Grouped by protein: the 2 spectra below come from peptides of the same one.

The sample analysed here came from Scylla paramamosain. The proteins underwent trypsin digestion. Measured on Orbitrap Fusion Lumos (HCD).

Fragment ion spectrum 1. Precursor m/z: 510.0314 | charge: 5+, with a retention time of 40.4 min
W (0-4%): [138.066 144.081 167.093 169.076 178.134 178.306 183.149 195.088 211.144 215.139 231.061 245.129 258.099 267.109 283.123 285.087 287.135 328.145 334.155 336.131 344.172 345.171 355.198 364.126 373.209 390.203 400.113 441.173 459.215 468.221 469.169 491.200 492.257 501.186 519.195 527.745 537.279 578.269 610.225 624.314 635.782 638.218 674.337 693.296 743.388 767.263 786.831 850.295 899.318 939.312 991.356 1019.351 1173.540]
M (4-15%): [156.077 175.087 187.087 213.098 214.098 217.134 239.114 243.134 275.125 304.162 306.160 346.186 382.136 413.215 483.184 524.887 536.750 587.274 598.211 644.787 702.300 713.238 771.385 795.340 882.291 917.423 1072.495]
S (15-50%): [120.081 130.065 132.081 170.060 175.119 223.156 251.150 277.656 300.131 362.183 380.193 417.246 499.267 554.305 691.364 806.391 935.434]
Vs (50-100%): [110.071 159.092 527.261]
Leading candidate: HLEFPFWWDDTHEDHHIER (very strong)
Assignments: 110.071 immonium H, 120.081 immonium F, 159.092 immonium W, 175.119 y1, 215.139 internal-LE-CO, 217.134 internal-FP-CO, 223.156 a2, 231.061 internal-DD, 239.114 internal-TH, 243.134 internal-LE, 245.129 internal-FP, 251.150 b2, 267.109 internal-HE, 275.125 internal-HH, 277.656 y4^2+, 287.135 y2-NH3, 304.162 y2, 306.160 internal-FW-CO, 334.155 internal-FW, 346.186 y5^2+, 362.183 b3-H2O, 364.126 internal-HED-H2O, 380.193 b3, 382.136 internal-HED, 390.203 internal-LEF, 417.246 y3, 459.215 y7-H2O^2+, 468.221 y7^2+, 469.169 internal-DDTH, 483.184 internal-DTHE, 499.267 a4, 519.195 internal-HEDH, 527.261 b4, 527.745 y8-H2O^2+, 536.750 y8^2+, 537.279 y4-NH3, 554.305 y4, 578.269 y9-H2O^2+, 587.274 y9^2+, 624.314 b5, 635.782 y10-H2O^2+, 644.787 y10^2+, 674.337 y5-NH3, 691.364 y5, 693.296 y11-H2O^2+, 702.300 y11^2+, 743.388 a6, 771.385 b6, 786.831 y12-NH3^2+, 795.340 y12^2+, 806.391 y6, 917.423 y7-H2O, 935.434 y7, 1072.495 y8, 1173.540 y9

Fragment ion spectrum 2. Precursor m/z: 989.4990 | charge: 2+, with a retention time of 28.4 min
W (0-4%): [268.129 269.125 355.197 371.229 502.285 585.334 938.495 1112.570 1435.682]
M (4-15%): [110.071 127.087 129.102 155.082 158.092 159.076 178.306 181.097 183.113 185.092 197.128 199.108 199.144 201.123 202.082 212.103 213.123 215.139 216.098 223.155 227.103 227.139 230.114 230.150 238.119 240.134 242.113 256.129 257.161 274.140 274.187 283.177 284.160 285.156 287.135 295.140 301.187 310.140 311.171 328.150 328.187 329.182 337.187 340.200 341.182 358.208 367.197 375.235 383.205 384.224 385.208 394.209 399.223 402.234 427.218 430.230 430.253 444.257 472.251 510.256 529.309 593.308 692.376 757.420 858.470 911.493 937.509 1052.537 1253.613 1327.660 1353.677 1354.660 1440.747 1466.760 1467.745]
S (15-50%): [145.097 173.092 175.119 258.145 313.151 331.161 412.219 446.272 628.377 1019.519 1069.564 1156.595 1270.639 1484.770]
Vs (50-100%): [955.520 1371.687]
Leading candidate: TATGVITNSNPTEVM(ox)ATVR (very strong)
Assignments: 145.097 a2, 155.082 b2-H2O, 158.092 y1-NH3, 173.092 b2, 175.119 y1, 212.103 internal-ATG-H2O, 230.114 internal-ATG, 240.134 internal-TGV-H2O, 256.129 b3-H2O, 257.161 y2-NH3, 258.145 internal-TGV, 274.140 b3, 274.187 y2, 310.140 internal-PTE-H2O, 311.171 internal-ITN-H2O, 313.151 b4-H2O, 328.150 internal-PTE, 329.182 internal-ITN, 331.161 b4, 358.208 y3-NH3, 371.229 internal-TGVI, 375.235 y3, 402.234 a5, 412.219 b5-H2O, 427.218 internal-PTEV, 430.230 b5, 446.272 y4, 529.309 y5-CH4SO, 593.308 y5, 628.377 y6-CH4SO, 692.376 y6, 757.420 y7-CH4SO, 858.470 y8-CH4SO, 955.520 y9-CH4SO, 1019.519 y9, 1069.564 y10-CH4SO, 1156.595 y11-CH4SO, 1270.639 y12-CH4SO, 1371.687 y13-CH4SO, 1435.682 y13, 1484.770 y14-CH4SO

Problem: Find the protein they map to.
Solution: Tyrosinase copper-binding domain-containing protein (O3P69_015327, A0AAW0T3R8).

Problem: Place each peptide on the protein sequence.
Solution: HLEFPFWWDDTHEDHHIER (220-238), TATGVITNSNPTEVMATVR (484-502).

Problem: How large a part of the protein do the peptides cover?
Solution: 6%, that is 38 of 677 residues.